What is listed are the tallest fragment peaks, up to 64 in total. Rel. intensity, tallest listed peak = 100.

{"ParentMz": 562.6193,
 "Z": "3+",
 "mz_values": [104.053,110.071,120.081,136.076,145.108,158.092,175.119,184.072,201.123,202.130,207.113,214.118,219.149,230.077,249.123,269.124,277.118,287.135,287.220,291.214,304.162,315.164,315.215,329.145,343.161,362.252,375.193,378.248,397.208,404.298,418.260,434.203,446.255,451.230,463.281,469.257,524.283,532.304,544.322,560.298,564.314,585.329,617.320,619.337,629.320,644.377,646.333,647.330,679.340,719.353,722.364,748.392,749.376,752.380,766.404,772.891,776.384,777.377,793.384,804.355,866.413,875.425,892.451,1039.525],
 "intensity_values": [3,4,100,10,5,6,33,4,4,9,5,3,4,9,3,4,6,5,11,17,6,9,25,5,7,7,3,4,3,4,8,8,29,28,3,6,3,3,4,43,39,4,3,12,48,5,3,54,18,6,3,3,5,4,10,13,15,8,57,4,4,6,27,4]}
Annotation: [(175.119, "y1"), (304.162, "y2"), (451.230, "y3"), (564.314, "y4"), (679.340, "y5"), (793.384, "y6"), (892.451, "y7"), (1039.525, "y8"), (202.130, "b1"), (315.215, "b2"), (446.255, "b3"), (560.298, "b4"), (647.330, "b5"), (158.092, "y1-NH3"), (287.135, "y2-NH3"), (434.203, "y3-NH3"), (875.425, "y7-NH3"), (629.320, "b5-H2O"), (776.384, "b6-H2O"), (777.377, "b6-NH3"), (287.220, "a2"), (418.260, "a3"), (532.304, "a4"), (619.337, "a5"), (214.118, "internal VN"), (230.077, "internal ND"), (249.123, "internal FE-CO"), (277.118, "internal FE"), (329.145, "internal VND"), (343.161, "internal NDI"), (104.053, "imm M"), (120.081, "imm F"), (145.108, "intact tag")]
Peptide call: [iTRAQ4plex]-GIMNSFVNDIFER
Posterior probability: 99%
Runners-up: none
Mods: an iTRAQ 4-plex tag on the N-terminus
Share of listed intensity explained: 79%
Cleavages seen: 12 of 12
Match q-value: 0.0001
Neutral mass: 1684.836 Da

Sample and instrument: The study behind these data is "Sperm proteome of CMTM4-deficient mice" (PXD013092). Organism(s): Mus musculus. Experimental condition: material: sperm; itraq mix: Cmtm4 knockout and wild type. The enzyme used for digestion was trypsin. Instrument | Q Exactive.